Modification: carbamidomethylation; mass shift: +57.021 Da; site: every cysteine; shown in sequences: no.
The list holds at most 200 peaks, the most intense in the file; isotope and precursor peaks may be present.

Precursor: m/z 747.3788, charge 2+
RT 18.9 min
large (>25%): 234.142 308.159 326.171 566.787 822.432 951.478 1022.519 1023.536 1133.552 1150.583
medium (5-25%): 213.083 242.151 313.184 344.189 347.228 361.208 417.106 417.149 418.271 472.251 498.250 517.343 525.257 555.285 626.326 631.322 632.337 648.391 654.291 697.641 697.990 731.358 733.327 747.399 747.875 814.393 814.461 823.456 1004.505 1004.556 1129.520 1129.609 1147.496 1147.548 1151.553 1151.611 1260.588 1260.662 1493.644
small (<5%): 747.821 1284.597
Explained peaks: 234.142 (y2 +SK), 347.228 (y3 +L), 418.271 (y4 +A), 517.343 (y5 +V), 822.432 (y8 +SSM), 951.478 (y9 +E), 1022.519 (y10 +A), 1150.583 (y11 +Q), 632.337 (y12^2+ +I), 344.189 (b3 +ETI), 1147.548 (b11), 1004.505 (y10-H2O), 1133.552 (y11-NH3), 566.787 (y11-H2O^2+), 213.083 (b2-H2O), 326.171 (b3-H2O), 525.257 (b5-H2O), 1129.520 (b11-H2O), 242.151 (IQ internal)
Candidate: ETIQAESSMVALSK, very strong, 99%
Mods: none
Molecular formula: C62H108N16O24S
Theoretical neutral mass: 1492.7443 Da
Precursor mass error: -0.8 ppm
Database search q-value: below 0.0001
Residues whose order the peaks leave open: E1-T2, S7-M9, S13-K14

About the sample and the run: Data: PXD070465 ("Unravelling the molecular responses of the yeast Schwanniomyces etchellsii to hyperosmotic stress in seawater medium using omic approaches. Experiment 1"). Sample conditions: organism: Schwanniomyces etchellsii; strain: CECT 11406; material: yeast cells. The proteins were cleaved with trypsin. Acquired on TripleTOF 6600+.